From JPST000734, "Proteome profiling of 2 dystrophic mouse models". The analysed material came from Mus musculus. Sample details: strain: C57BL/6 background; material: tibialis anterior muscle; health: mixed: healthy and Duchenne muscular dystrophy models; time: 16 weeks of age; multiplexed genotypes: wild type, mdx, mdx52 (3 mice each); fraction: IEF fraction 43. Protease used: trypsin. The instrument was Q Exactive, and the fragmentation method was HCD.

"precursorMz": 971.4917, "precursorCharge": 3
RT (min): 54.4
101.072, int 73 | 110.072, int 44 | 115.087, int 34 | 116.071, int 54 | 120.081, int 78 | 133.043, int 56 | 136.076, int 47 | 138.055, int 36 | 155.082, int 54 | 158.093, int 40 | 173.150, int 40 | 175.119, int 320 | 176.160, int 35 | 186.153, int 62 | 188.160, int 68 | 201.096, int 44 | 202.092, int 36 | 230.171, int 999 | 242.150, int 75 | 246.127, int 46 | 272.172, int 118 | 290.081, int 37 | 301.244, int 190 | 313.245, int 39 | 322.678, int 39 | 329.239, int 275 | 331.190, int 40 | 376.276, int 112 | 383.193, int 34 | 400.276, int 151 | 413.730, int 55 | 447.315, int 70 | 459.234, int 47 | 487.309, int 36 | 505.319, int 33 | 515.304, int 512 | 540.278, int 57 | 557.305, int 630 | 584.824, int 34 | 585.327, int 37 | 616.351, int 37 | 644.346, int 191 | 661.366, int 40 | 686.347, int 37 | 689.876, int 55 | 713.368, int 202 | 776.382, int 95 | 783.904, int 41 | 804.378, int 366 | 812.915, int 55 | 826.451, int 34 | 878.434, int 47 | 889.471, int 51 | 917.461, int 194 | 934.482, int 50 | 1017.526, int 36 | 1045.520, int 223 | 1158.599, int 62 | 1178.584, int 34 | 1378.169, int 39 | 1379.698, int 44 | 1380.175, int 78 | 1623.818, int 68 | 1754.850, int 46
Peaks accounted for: intact tag (230.171) | y5 (557.305) | b3 (515.304) | b5 (804.378) | y1 (175.119) | b1 (329.239) | b7 (1045.520) | b6 (917.461) | b4 (644.346) | a1 (301.244) | b2 (400.276) | a5 (776.382) | imm. F (120.081) | internal IQ (242.150) | imm. Q (101.072) | y13 (1623.818) | b8 (1158.599) | y5-NH3 (540.278) | imm. C(cam) (133.043) | y10 2+ (689.876) | internal PG (155.082) | a6 (889.471) | y15 2+ (934.482) | y14 (1754.850) | y12 2+ (783.904) | y9 2+ (661.366) | y1-NH3 (158.093) | internal EC[Carbamidomethyl] (290.081) | y6 (686.347) | a4 (616.351) | a7 (1017.526) | a3 (487.309) | internal EPGV (383.193) | b17 2+ (1178.584)
Leading candidate: [TMT6plex]-VADEC[Carbamidomethyl]IQIMGGMGFMK[TMT6plex]EPGVER (0.99)
Elemental formula: C119[13C]8H208N30[15N]2O37S4 | Error: +2.1 ppm | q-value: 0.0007 | Source protein: Very long-chain specific acyl-CoA dehydrogenase, mitochondrial (Acadvl, P50544) | Residues: 430-451 | Observed mass: 2911.453 Da